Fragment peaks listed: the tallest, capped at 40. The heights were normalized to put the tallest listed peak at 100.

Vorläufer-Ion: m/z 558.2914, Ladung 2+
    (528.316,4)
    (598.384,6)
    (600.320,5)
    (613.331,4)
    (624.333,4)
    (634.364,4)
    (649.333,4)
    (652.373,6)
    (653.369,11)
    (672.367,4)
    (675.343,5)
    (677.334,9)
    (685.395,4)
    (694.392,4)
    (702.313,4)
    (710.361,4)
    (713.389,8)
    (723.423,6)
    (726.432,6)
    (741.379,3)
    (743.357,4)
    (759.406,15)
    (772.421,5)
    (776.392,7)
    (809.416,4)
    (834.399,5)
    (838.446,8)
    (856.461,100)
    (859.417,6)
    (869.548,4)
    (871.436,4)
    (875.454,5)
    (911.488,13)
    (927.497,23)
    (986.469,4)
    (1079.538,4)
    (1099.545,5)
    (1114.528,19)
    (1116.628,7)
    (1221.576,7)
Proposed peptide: STAPSRLPTW
Posterior probability: 0.99
Alternative assignments: none found
Modified residues: none | Elemental formula: C50H78N14O15 | Theoretical neutral mass: 1114.5771 Da | Error: -7.9 ppm | Intensity explained: 50% | From protein: Period circadian protein homolog 1 (PER1, O15534) | Order not fixed by the main ion series: S1-T2, S5-L7, P8-T9
Assignments: int. PSRLPT (652.373), a7 (685.395), b7 (713.389), y6 (759.406), y7-18 (838.446), y7 (856.461), b9 (911.488), y8 (927.497)

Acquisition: The origin of the sample is Homo sapiens. Take into account that no protease digestion was applied to these peptides. Run on Bruker Daltonics timsTOF series.